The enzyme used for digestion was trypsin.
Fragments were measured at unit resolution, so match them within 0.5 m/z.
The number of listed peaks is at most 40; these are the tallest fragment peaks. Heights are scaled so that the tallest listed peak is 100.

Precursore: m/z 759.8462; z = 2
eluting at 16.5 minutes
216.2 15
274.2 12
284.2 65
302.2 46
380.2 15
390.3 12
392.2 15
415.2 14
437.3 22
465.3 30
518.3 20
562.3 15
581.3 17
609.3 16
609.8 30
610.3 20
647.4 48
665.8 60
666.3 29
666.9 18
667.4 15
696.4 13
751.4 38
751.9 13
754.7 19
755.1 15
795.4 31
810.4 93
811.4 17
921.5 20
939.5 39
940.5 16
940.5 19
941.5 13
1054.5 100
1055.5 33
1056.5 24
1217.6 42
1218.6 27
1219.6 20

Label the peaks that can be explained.
m/z 1054.5: y8+
m/z 810.4: y6+
m/z 284.2: b3-H2O+
m/z 665.8: y10++
m/z 647.4: y5+
m/z 302.2: b3+
m/z 1217.6: y9+
m/z 939.5: y7+
m/z 1055.5: y8+ iso1
m/z 465.3: b4+
m/z 1218.6: y9+ iso1
m/z 437.3: a4+
m/z 518.3: y4+
m/z 921.5: y7-H2O+
m/z 811.4: y6+ iso1
m/z 609.3: y9++
m/z 940.5: y7+ iso1
m/z 562.3: b5-H2O+
m/z 274.2: a3+

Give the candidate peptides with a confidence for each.
  TSIYDEYEEELK [firm, 99%]

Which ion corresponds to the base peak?
m/z 1054.5, ion y8+, the last 8 residues (DEYEEELK), charge 1+.

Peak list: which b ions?
b3 and b4.